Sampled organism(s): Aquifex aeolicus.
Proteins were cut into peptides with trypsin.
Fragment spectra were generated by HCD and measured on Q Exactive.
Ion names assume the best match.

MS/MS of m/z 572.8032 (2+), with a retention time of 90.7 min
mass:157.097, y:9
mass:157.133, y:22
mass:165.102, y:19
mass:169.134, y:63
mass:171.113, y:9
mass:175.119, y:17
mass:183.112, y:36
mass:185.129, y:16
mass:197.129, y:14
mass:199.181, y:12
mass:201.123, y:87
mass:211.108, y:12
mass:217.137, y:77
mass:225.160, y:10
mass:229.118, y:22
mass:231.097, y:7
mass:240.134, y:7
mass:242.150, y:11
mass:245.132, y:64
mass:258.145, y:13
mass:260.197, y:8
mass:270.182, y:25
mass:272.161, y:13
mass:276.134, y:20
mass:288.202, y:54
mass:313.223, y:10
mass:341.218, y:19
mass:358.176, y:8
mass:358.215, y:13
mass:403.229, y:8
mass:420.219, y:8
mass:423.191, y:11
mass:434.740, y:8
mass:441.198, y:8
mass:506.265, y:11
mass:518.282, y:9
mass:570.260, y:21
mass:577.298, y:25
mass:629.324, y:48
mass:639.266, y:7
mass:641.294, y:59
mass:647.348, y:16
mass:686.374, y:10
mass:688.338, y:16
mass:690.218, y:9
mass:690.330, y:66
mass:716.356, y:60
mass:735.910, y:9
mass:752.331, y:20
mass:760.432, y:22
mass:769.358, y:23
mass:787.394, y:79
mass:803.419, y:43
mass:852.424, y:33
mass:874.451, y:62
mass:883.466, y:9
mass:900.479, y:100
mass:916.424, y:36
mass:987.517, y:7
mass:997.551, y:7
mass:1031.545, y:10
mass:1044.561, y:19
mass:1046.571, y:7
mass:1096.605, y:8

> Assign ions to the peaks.
175.12 y1 | 288.20 y2 | 403.23 y3 | 629.32 y5 | 716.36 y6 | 787.39 y7 | 900.48 y8 | 245.13 b2 | 358.22 b3 | 217.14 a2 | 272.16 internal LAS

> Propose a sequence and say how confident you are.
LMLASPEDIR
ID confidence: 0.99
Not ruled out: n/a
Probable second peptide in the scan: VGLAIGDEELK (2+, m/z 572.32): 157.10 b2 | 260.20 y2 | 270.18 b3 | 341.22 b4 | 518.28 y4 | 690.33 y6 | 803.42 y7 | 874.45 y8 | 1044.56 y10